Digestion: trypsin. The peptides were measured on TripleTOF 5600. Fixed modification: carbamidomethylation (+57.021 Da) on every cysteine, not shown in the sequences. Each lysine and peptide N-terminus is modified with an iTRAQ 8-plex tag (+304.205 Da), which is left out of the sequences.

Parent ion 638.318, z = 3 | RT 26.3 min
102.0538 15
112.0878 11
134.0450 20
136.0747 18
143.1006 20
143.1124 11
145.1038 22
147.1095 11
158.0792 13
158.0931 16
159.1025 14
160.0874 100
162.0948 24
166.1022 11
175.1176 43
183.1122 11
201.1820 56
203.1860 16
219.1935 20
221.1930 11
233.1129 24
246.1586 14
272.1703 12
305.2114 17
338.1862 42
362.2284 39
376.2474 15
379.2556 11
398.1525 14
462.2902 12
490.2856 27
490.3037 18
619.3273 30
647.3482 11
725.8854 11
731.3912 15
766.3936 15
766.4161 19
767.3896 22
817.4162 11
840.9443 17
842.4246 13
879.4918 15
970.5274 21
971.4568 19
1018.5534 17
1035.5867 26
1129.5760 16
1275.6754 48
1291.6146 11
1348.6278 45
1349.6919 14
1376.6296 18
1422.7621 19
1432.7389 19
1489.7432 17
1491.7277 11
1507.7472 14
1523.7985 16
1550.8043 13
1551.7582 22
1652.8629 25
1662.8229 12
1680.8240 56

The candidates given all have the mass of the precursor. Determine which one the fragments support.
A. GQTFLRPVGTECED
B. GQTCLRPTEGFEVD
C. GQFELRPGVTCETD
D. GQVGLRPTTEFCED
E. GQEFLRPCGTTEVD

E fits best.

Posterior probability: 99%
Peak labels: y1 +D 134.0450 | y2 +V 233.1129 | b1 +G 362.2284 | b2 +Q 490.2856 | b3 +E 619.3273 | b4 +F 766.3936 | b5 +L 879.4918 | b6 +R 1035.5867 | b9 +PCG 1349.6919 | b10++ +T 725.8854 | b11 +T 1551.7582 | b12 +E 1680.8240 | b6-NH3 1018.5534 | b10-H2O 1432.7389 | b11-H2O++ 767.3896 | b12-H2O 1662.8229 | a2 462.2902 | a11 1523.7985 | imm. E 102.0538 | imm. R-NH3 112.0878 | whole tag 305.2114